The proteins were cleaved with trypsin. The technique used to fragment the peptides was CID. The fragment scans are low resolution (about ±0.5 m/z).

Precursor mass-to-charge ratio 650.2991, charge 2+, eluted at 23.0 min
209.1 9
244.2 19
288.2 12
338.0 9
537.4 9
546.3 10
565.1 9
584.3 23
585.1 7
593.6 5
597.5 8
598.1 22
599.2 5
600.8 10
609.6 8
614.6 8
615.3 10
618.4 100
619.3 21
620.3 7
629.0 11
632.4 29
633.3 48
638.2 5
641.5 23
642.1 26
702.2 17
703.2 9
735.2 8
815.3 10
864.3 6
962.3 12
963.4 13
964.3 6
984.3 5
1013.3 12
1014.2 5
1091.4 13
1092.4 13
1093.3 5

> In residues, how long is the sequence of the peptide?
Residues: 10.

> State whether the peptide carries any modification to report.
Yes. To report: oxidation on M8.

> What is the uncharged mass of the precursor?
Subtract 1.00728 from the m/z and multiply the result by 2: 1298.584 Da.

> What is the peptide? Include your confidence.
AHEFLHEM(ox)NR
Conf.: almost certain, 99%
Alternatives: n/a

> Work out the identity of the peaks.
prec-NH3^2 = 642.1; prec-H2O^2 = 641.5; b5 = 598.1; y5 = 702.2; y8 = 1091.4; y7 = 962.3; y6 = 815.3; y8^2 = 546.3; b3 = 338.0; y4 = 565.1; y5 iso1 = 703.2; b2 = 209.1; y9^2 = 614.6; b6 = 735.2; b7 = 864.3; b5 iso1 = 599.2

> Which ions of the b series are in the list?
b2, b3, b5, b6 and b7.

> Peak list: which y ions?
y4, y5, y6, y7, y8 and y9.

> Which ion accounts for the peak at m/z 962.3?
You are looking at y7 at m/z 962.3, which corresponds to the last 7 residues (FLHEMNR), charge 1+.